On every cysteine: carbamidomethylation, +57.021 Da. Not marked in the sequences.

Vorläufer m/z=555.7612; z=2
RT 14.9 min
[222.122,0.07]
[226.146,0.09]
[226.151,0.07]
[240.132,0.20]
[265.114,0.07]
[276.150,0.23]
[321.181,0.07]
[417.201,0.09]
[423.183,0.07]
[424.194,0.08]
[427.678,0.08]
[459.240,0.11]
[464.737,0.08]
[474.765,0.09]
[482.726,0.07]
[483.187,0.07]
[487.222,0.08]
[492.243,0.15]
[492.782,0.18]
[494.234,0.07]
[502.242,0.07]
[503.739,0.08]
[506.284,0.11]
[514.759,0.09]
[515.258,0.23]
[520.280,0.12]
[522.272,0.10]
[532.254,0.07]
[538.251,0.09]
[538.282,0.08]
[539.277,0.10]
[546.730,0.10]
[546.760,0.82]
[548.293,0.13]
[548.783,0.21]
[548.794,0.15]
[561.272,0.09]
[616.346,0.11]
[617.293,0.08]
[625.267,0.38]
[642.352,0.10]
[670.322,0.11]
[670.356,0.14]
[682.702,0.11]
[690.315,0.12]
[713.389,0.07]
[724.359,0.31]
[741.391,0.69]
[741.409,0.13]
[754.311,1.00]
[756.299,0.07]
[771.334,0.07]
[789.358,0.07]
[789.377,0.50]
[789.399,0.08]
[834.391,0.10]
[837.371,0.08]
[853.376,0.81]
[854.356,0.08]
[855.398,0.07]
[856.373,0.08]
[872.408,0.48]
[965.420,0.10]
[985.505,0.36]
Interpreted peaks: 276.150 y2+ +EK; 423.183 y3+ +M(ox); 625.267 y5+ +AM; 754.311 y6+ +E; 853.376 y7+ +V; 561.272 y5-CH4SO+; 789.377 y7-CH4SO+; 482.726 y8-NH3++; 240.132 b2-H2O+; 539.277 b5-H2O+; 670.322 b6-H2O+; 546.760 parent-H2O++
Suggested sequence: EKVEAMM(ox)EK
How sure: 95%
Competing matches: -
Modified residues: oxidation on M7
Precursor mass error: -1.7 ppm
Explained intensity: 40%
Bonds covered: 5 of 8
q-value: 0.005
Source protein: OsmC family peroxiredoxin (NEF87_001101, A0ABY6HMS8)
Position in protein: 136-144
Residues the ladder does not order: E1-K2, A5-M6, E8-K9

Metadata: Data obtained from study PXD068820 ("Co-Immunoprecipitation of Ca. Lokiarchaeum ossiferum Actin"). The sample analysed here came from Candidatus Lokiarchaeum ossiferum. Sample conditions: material: formaldehyde-crosslinked cell lysate; treatment: anti-Lokiactin antibody pull-down; extract: immunoprecipitation, on-bead digest. Proteins were digested with trypsin. Instrument of acquisition: timsTOF HT.